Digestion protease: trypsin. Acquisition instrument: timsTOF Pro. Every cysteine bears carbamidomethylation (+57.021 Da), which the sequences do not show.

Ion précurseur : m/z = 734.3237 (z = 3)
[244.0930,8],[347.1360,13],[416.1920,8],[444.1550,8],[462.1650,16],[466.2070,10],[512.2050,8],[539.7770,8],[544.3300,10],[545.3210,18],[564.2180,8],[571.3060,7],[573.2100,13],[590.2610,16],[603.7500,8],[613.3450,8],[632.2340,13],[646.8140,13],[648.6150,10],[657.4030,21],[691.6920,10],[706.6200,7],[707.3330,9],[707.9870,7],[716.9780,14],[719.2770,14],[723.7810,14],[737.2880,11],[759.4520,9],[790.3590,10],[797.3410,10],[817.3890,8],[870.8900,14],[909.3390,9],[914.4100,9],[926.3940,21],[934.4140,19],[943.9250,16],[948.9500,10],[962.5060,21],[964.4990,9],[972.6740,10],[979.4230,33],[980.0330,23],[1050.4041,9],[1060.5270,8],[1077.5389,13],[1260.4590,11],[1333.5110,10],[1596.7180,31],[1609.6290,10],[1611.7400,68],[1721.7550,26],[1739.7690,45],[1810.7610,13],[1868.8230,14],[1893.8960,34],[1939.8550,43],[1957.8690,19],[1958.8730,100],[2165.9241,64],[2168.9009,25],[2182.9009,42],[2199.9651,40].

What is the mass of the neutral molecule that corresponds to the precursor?
2199.949 Da, which is the difference m/z − 1.00728 multiplied by 3.

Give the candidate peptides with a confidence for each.
DQAM[Oxidation]QFGDNTDGM[Oxidation]TLFHLK
ID confidence: 0.99

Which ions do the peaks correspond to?
244.09: b2, 347.14: internal QAM[Oxidation], 444.16: b4-H2O, 462.17: b4, 544.33: y4, 646.81: y11²⁺, 657.40: y5, 719.28: b6-H2O, 737.29: b6, 909.34: b8, 943.93: y16²⁺, 962.51: y8, 1060.53: y9-NH3, 1077.54: y9, 1611.74: y14, 1868.82: y16-H2O, 1939.86: y17-H2O, 1957.87: y17

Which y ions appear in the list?
y4, y5, y8, y9, y11, y14, y16 and y17.

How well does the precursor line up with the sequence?
The error is -3.3 ppm relative to the theoretical m/z of 734.3261.

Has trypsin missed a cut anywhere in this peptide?
Missed cleavages: none.

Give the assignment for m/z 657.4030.
Identity of m/z 657.4030: y5 - the last 5 residues (LFHLK), charge 1+.